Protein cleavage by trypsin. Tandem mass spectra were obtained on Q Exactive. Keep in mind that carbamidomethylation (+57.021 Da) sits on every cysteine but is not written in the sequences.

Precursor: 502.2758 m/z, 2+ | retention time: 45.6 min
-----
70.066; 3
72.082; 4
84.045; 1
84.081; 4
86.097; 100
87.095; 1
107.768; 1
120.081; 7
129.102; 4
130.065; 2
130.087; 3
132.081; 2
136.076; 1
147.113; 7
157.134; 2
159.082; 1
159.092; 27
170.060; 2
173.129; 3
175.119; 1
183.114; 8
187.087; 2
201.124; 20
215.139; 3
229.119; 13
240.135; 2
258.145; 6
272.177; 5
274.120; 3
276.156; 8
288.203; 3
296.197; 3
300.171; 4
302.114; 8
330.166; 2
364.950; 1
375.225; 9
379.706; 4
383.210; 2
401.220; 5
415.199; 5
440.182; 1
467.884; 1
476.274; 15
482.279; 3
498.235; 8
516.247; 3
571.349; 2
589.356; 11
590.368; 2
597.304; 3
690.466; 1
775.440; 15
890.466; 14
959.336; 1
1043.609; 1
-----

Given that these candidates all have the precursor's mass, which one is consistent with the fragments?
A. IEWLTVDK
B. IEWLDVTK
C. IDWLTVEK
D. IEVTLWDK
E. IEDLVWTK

C
Matched b and y ions by option: 2 for A, 2 for B, 9 for C, 2 for D and 2 for E.

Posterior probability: 0.99
Annotated peaks:
ion	m/z
imm V	72.08
imm E-H2O	84.05
imm K-NH3	84.08
imm L/I	86.10
y1-H2O	129.10
y1-NH3	130.09
y1	147.11
imm W	159.09
a2	201.12
LT internal	215.14
b2	229.12
y2-H2O	258.15
WL-CO internal	272.18
DW-CO internal	274.12
y2	276.16
WL internal	300.17
DW internal	302.11
TVE internal	330.17
y3	375.23
y6-NH3^2	379.71
WLT-H2O internal	383.21
WLT internal	401.22
b3	415.20
y4	476.27
DWLT internal	516.25
y5-H2O	571.35
y5	589.36
y6	775.44
y7	890.47